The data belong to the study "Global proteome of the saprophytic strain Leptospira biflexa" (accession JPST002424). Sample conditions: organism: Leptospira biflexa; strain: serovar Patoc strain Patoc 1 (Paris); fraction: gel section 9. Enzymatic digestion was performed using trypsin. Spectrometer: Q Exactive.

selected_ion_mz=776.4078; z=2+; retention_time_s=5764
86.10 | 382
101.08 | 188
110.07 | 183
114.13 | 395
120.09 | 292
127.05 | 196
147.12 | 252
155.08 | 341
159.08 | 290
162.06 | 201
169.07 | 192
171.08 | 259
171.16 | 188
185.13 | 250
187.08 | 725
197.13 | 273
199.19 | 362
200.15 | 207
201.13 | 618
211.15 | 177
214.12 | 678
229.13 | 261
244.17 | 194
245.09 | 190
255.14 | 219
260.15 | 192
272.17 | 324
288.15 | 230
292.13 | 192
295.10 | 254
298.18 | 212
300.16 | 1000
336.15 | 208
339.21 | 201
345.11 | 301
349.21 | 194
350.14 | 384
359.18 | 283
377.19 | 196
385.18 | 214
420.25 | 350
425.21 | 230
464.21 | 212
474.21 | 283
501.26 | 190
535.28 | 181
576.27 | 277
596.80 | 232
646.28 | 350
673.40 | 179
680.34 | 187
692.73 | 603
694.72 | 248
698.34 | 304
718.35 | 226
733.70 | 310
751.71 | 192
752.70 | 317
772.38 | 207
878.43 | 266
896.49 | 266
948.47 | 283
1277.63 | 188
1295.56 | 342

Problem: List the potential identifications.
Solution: DALLENVVYDATTK
How sure: 0.99

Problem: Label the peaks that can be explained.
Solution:
y1 147.12
y3 349.21
y4 420.25
y5 535.28
y6 698.34
y8 896.49
b2 187.08
b3 300.16
y6-H2O 680.34
b2-H2O 169.07
a2 159.08
a3 272.17
int. YDA 350.14
immonium L/I 86.10

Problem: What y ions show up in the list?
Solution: y1, y3, y4, y5, y6 and y8.

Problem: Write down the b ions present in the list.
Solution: b2 and b3.

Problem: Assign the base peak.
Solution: Peak at m/z 300.16, assigned b3: the first 3 residues (DAL), charge 1+.